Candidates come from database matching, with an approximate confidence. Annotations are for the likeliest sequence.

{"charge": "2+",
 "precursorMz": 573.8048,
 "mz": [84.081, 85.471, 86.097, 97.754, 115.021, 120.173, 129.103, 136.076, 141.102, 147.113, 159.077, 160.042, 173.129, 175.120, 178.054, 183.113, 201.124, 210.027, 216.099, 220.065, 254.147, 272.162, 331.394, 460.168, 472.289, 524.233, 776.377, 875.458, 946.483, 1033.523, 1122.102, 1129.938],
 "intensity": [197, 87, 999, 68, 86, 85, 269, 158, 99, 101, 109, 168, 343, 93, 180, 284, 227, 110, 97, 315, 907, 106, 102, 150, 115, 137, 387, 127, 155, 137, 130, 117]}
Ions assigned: 147.113: y1, 776.377: y7, 875.458: y8, 946.483: y9, 1033.523: y10, 201.124: b2, 272.162: b3, 129.103: y1-18, 183.113: b2-18, 254.147: b3-18, 173.129: a2, 159.077: internal-SA, 460.168: internal-TDS[+27.9949]Q, 84.081: immonium K-17, 86.097: immonium L/I
Ranked matches:
* ISAVTDS[+27.9949]QLGK: 50%
* ISAVT[+27.9949]DSQLGK: 35%
Same sequence; the site is what is uncertain.

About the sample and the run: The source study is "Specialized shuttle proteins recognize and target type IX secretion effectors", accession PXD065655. The sample was taken from Flavobacterium johnsoniae. The sample: strain: CJ1827 (streptomycin-resistant derivative of ATCC 17061); material: cell lysate; medium: Casitone Yeast Extract (CYE); extract: anti-GFP co-immunoprecipitation after DSSO cross-linking. The protease here was trypsin. MS/MS acquired on Q Exactive Plus. The software merged each recognised isotope cluster into one peak at charge 1.